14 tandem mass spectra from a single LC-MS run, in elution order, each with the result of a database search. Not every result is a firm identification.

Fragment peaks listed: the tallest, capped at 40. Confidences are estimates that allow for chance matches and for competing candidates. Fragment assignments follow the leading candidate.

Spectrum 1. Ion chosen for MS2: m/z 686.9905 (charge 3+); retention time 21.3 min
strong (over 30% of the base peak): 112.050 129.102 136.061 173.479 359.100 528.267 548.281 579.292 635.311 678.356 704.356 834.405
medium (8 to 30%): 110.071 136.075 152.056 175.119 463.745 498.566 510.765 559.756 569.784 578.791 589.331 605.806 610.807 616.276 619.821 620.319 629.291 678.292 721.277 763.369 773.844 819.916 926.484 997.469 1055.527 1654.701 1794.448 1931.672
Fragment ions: 175.12 y1 | 548.28 y5 | 635.31 y6 | 763.37 y7 | 834.41 y8 | 997.47 y9 | 136.08 immonium Y
Call: MKQITSNEEYAQSTQSGR as its M+1 isotope (strong)
PTMs: none | Backbone bonds with an ion: 6 of 17

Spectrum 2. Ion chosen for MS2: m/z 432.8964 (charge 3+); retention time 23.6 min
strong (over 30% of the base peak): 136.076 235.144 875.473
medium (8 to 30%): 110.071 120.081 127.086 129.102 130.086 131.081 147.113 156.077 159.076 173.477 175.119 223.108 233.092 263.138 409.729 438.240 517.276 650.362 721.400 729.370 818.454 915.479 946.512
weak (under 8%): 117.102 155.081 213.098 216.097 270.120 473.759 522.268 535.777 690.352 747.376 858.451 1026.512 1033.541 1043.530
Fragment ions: 147.11 y1 | 650.36 y5 | 721.40 y6 | 818.45 y7 | 409.73 y7++ | 875.47 y8 | 438.24 y8++ | 946.51 y9 | 473.76 y9++ | 1033.54 y10 | 517.28 y10++ | 263.14 b2 | 129.10 y1-H2O | 130.09 y1-NH3 | 858.45 y8-NH3 | 235.14 a2 | 127.09 int GP-CO | 131.08 int SA-CO | 155.08 int GP | 159.08 int SA | 216.10 int SAG | 120.08 immonium F | 136.08 immonium Y
Call: VYSAGPAFRAEK as its M+1 isotope (very strong)
PTMs: none | Backbone bonds with an ion: 7 of 11

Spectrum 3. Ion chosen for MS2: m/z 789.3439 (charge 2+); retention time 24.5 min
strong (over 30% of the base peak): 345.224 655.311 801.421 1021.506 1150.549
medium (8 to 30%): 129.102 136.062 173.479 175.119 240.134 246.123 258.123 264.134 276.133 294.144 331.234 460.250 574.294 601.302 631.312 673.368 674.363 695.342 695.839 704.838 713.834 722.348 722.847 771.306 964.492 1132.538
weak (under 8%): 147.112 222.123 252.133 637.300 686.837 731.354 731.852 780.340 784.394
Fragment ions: 175.12 y1 | 345.22 y3 | 460.25 y4 | 574.29 y5 | 673.37 y6 | 801.42 y7 | 964.49 y8 | 1021.51 y9 | 1150.55 y10 | 784.39 y7-NH3 | 1132.54 y10-H2O | 631.31 y11-NH3++ | 780.34 precursor-NH3++
Call: MS(+79.97)KEGYQVNDGIR as its M+1 isotope (very strong)
PTMs: phosphorylation on S2 | Backbone bonds with an ion: 9 of 12 | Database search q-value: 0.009

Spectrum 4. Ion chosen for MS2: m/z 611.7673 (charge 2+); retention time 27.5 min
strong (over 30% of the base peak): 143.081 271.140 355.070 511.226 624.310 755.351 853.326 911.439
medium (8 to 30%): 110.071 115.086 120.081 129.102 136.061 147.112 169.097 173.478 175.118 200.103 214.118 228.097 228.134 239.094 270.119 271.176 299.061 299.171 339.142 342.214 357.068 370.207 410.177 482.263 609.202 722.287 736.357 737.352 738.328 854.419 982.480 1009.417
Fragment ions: 270.12 y2 | 609.20 y5 | 722.29 y6 | 853.33 y7 | 1009.42 y9 | 143.08 b2 | 214.12 b3 | 271.14 b4 | 370.21 b5 | 339.14 y3-H3PO4 | 410.18 y4-H3PO4 | 511.23 y5-H3PO4 | 624.31 y6-H3PO4 | 755.35 y7-H3PO4 | 854.42 y8-H3PO4 | 911.44 y9-H3PO4 | 982.48 y10-H3PO4 | 115.09 a2 | 342.21 a5 | 200.10 int AAG | 228.13 int AGV | 299.17 int AAGV | 110.07 immonium H
Call: AAAGVMITAS(+79.97)HN (very strong)
PTMs: phosphorylation on S10 | Error: -1.0 ppm | Backbone bonds with an ion: 7 of 11 | Cleavage: one end was not made by the enzyme

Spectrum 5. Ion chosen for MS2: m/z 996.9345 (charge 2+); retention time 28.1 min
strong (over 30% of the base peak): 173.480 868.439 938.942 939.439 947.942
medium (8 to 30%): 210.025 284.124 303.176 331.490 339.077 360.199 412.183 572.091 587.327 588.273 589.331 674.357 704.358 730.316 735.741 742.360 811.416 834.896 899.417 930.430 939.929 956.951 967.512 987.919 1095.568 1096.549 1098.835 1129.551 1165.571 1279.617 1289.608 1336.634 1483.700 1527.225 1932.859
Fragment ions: 303.18 y3 | 360.20 y4 | 587.33 y6 | 674.36 y7 | 811.42 y8 | 868.44 y9 | 967.51 y10 | 1096.55 y11 | 284.12 b3 | 412.18 b4 | 730.32 b7 | 1165.57 y12-H3PO4 | 1279.62 y13-H3PO4 | 1336.63 y14-H3PO4 | 1483.70 y15-H3PO4 | 742.36 y15-H3PO4++ | 834.90 y17-H3PO4++ | 899.42 y18-H3PO4++ | 947.94 precursor-H3PO4++ | 987.92 precursor-H2O++
Call: PEGQFGNS(+79.97)EVGHSNIGAGR (very strong)
PTMs: phosphorylation on S8 | Error: +2.9 ppm | Backbone bonds with an ion: 11 of 18 | Cleavage: one end was not made by the enzyme

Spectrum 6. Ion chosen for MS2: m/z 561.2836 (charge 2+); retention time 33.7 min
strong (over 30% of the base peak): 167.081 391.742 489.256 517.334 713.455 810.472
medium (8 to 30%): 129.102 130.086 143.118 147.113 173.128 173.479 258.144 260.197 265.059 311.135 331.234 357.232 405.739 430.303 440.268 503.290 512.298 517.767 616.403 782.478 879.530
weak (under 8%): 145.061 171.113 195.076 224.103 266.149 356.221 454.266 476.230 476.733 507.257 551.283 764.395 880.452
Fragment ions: 147.11 y1 | 260.20 y2 | 331.23 y3 | 430.30 y4 | 517.33 y5 | 616.40 y6 | 713.46 y7 | 357.23 y7++ | 880.45 y8 | 489.26 y9++ | 517.77 y10++ | 145.06 b2 | 129.10 y1-H2O | 130.09 y1-NH3 | 782.48 y8-H3PO4 | 391.74 y8-H3PO4++ | 879.53 y9-H3PO4 | 440.27 y9-H3PO4++ | 224.10 b3-H2O | 311.14 b4-H3PO4 | 507.26 b6-H3PO4 | 764.40 b9-H3PO4 | 512.30 precursor-H3PO4++ | 143.12 int VA-CO | 171.11 int VA | 258.14 int SVA | 265.06 int PS(+79.97) | 454.27 int PVSVA
Call: SGPS(+79.97)PVSVALK (very strong)
PTMs: phosphorylation on S4 | Error: -0.3 ppm | Backbone bonds with an ion: 10 of 10 | Cleavage: one end was not made by the enzyme

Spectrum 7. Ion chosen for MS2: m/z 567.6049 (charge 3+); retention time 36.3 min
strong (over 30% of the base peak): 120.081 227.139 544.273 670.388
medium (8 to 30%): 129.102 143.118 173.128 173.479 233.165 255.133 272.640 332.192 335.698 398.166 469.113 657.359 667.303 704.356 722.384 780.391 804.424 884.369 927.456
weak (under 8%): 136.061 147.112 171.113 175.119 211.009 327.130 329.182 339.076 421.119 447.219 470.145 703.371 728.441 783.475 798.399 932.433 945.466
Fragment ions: 147.11 y1 | 332.19 y3 | 447.22 y4 | 544.27 y5 | 272.64 y5++ | 657.36 y6 | 329.18 y6++ | 804.42 y7 | 129.10 y1-H2O | 798.40 b8-H3PO4 | 945.47 b9-H3PO4 | 327.13 int PDN | 398.17 int PDNA | 120.08 immonium F
Call: EEKTAS(+79.97)GIFLPDNAK as its M+1 isotope (weak); alternatively EEKT(+79.97)ASGIFLPDNAK as its M+1 isotope (weak)

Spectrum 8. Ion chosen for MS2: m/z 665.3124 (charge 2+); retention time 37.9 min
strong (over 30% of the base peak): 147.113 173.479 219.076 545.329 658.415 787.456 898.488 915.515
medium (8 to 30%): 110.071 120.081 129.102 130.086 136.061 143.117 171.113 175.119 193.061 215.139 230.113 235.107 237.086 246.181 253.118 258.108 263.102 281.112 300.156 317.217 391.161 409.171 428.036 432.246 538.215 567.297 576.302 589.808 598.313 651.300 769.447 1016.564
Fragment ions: 147.11 y1 | 246.18 y2 | 317.22 y3 | 432.25 y4 | 545.33 y5 | 658.42 y6 | 787.46 y7 | 915.52 y8 | 1016.56 y9 | 129.10 y1-H2O | 130.09 y1-NH3 | 769.45 y7-H2O | 898.49 y8-NH3 | 143.12 int AV-CO | 171.11 int AV | 230.11 int TQ | 258.11 int QE | 300.16 int LDA
Call: MT(+79.97)TQEILDAVK as its M+1 isotope (very strong)
PTMs: phosphorylation on T2 | Backbone bonds with an ion: 9 of 10 | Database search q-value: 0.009

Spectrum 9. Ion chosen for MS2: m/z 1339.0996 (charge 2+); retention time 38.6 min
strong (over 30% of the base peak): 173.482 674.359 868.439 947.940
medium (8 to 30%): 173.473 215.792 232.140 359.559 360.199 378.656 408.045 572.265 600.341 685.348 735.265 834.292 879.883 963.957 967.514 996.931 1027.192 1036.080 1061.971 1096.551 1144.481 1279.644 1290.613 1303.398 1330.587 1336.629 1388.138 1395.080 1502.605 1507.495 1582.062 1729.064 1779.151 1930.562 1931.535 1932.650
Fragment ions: 232.14 y2 | 360.20 y4 | 674.36 y7 | 868.44 y9 | 967.51 y10 | 1096.55 y11 | 996.93 y19++ | 572.27 b7 | 685.35 b8 | 1336.63 y14-H3PO4 | 947.94 y19-H3PO4++ | 1330.59 precursor-NH3++
Call: ASGEAVGLPEGQFGNS(+79.97)EVGHSNIGAGR (strong)
PTMs: phosphorylation on S16 | Error: -3.1 ppm | Backbone bonds with an ion: 8 of 26 | Cleavage: one end was not made by the enzyme

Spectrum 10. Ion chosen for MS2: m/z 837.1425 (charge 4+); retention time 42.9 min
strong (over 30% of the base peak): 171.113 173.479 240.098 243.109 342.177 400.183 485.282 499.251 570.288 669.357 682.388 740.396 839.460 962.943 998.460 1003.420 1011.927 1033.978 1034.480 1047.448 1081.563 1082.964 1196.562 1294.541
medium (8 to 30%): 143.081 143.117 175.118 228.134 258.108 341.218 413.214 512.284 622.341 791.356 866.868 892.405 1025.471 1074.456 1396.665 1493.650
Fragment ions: 175.12 y1 | 791.36 y6 | 892.41 y7 | 1294.54 y11 | 1493.65 y13 | 1011.93 y18++ | 1047.45 y19++ | 1082.96 y20++ | 143.08 b2 | 400.18 b4 | 499.25 b5 | 570.29 b6 | 669.36 b7 | 740.40 b8 | 839.46 b9 | 1081.56 b11 | 485.28 y4-H3PO4 | 622.34 y5-H3PO4 | 1196.56 y11-H3PO4 | 866.87 y15-NH3++ | 962.94 y18-H3PO4++ | 998.46 y19-H3PO4++ | 1033.98 y20-H3PO4++ | 1074.46 y20-NH3++ | 143.12 int VA-CO | 171.11 int VA | 228.13 int QV | 240.10 int EQ-H2O | 243.11 int QN | 258.11 int EQ | 341.22 int VAVA | 342.18 int VQN | 413.21 int AVQN | 1034.48 y20-H3PO4++ isotope
Call: AAEQVAVAVQNVAAGSEQQAQSADETAHT(+79.97)LNR as its M+1 isotope (very strong)
PTMs: phosphorylation on T29 | Backbone bonds with an ion: 16 of 31 | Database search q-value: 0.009

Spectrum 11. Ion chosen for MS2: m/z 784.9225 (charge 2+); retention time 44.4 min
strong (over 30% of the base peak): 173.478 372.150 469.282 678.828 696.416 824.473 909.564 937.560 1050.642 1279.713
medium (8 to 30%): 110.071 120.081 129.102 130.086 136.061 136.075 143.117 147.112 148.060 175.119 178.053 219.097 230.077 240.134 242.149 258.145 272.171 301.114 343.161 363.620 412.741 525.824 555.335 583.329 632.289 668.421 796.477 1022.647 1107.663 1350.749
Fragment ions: 148.06 y1 | 219.10 y2 | 632.29 y7 | 583.33 b5 | 696.42 b6 | 824.47 b7 | 412.74 b7++ | 937.56 b8 | 469.28 b8++ | 1050.64 b9 | 525.82 b9++ | 1107.66 b10 | 1279.71 b12 | 1350.75 b13 | 555.34 a5 | 668.42 a6 | 796.48 a7 | 909.56 a8 | 1022.65 a9 | 230.08 int GGD | 242.15 int LQ | 301.11 int GGDA | 343.16 int LGGD
Call: ARQQVLQLLGGDAAE (very strong)
PTMs: none | Error: -0.9 ppm | Backbone bonds with an ion: 9 of 14 | Cleavage: one end was not made by the enzyme

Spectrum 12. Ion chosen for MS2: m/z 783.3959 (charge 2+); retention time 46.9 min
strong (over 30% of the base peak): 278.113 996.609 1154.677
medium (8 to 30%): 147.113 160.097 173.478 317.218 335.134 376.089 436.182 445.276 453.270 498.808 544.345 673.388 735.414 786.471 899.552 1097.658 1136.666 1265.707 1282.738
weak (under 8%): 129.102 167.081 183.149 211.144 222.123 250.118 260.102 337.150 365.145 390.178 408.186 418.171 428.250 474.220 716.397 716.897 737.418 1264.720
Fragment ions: 147.11 y1 | 317.22 y3 | 445.28 y4 | 544.35 y5 | 673.39 y6 | 786.47 y7 | 899.55 y8 | 996.61 y9 | 498.81 y9++ | 129.10 y1-H2O | 428.25 y4-NH3 | 1136.67 y11-H3PO4 | 1264.72 y12-H3PO4 | 183.15 int PL-CO | 211.14 int PL | 453.27 int PLLE
Call: MAQGT(+79.97)PLLEVQGLK as its M+1 isotope (very strong)
PTMs: phosphorylation on T5 | Backbone bonds with an ion: 8 of 13

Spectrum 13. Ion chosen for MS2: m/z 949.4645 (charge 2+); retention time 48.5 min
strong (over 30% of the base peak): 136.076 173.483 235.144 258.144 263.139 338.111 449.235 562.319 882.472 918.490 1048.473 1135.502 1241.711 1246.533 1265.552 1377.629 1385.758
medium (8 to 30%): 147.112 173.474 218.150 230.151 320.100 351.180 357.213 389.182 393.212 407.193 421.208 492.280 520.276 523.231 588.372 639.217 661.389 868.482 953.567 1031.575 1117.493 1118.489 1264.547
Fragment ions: 147.11 y1 | 449.24 y4 | 562.32 y5 | 661.39 y6 | 1048.47 y9 | 1135.50 y10 | 1264.55 y11 | 1377.63 y12 | 263.14 b2 | 407.19 b4 | 520.28 b5 | 230.15 y2-H2O | 1117.49 y10-H2O | 1246.53 y11-H2O | 389.18 b4-H2O | 235.14 a2 | 492.28 a5 | 258.14 int SGI | 421.21 int YSGI | 136.08 immonium Y | 1118.49 y10-H2O isotope | 1265.55 y11 isotope
Call: VYSGILESGSY(+79.97)VLNSTK as its M+1 isotope (strong)
PTMs: phosphorylation on Y11 | Backbone bonds with an ion: 10 of 16 | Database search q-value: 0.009

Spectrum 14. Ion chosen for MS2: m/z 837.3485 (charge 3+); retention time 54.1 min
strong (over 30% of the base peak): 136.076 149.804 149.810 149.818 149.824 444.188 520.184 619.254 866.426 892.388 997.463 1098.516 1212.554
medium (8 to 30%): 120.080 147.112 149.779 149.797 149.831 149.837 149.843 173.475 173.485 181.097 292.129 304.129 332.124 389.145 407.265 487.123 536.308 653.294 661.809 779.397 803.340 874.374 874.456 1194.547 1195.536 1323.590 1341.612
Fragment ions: 147.11 y1 | 407.27 y3 | 536.31 y4 | 779.40 y6 | 866.43 y7 | 997.46 y8 | 1098.52 y9 | 1212.55 y10 | 487.12 b4 | 1194.55 y10-H2O | 1195.54 y10-NH3 | 1323.59 y11-NH3 | 661.81 y11-H2O++ | 332.12 b3-H3PO4 | 389.15 b4-H3PO4 | 292.13 int YQ | 120.08 immonium F | 136.08 immonium Y
Call: DS(+79.97)FGM(+15.99)VTTAYQNTMSNEEFLK as its M+1 isotope (moderate); alternatively DSFGM(+15.99)VT(+79.97)TAYQNTMSNEEFLK as its M+1 isotope (very weak); alternatively DSFGM(+15.99)VTT(+79.97)AYQNTMSNEEFLK as its M+1 isotope (very weak)

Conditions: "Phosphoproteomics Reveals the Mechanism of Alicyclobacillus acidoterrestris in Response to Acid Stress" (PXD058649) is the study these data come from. The sample was taken from Alicyclobacillus acidoterrestris. The study asks how the juice-spoilage bacterium Alicyclobacillus acidoterrestris responds to acid stress at the level of protein phosphorylation. Log-phase cells were moved into medium at pH 2.0, 2.5, 3.0 or 4.0 (control) for 20 or 60 minutes and analysed by quantitative phosphoproteomics. Conditions of this sample: material: cells; medium: AAM medium. Peptides were produced with trypsin as the protease. Instrument = Q Exactive HF; fragmentation = HCD.